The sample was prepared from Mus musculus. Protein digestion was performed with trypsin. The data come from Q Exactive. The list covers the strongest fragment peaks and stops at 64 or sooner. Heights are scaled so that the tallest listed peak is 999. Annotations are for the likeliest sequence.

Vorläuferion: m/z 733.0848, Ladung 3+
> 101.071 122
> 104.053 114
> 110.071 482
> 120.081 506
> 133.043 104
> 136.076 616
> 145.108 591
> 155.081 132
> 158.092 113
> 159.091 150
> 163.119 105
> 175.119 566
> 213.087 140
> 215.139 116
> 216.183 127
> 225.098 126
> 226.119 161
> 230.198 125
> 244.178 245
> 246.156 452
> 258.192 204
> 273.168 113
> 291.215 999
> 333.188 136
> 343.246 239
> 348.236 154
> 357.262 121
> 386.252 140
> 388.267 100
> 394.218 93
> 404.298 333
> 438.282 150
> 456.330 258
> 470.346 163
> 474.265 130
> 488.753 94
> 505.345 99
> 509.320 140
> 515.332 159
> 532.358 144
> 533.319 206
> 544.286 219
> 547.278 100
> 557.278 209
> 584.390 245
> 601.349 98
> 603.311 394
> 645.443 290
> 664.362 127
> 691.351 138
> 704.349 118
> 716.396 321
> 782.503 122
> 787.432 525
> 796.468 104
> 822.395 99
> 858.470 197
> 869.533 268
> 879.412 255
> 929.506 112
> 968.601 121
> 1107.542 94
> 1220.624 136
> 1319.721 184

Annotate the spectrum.
291.215 y1, 404.298 y2, 532.358 y3, 645.443 y4, 782.503 y5, 869.533 y6, 968.601 y7, 244.178 b1, 474.265 b3, 603.311 b4, 716.396 b5, 787.432 b6, 858.470 b7, 929.506 b8, 515.332 y3-NH3, 216.183 a1, 101.071 Q immonium, 110.071 H immonium, 145.108 intact tag

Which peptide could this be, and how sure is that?
[+144.1021]-VTEELAAATAQVSHLQLK[+144.1021] (confidence 99%)

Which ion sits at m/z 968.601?
The ion observed at m/z 968.601 is y7. It represents the last 7 residues (VSHLQLK), charge 1+.

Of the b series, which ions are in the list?
b1, b3, b4, b5, b6, b7 and b8.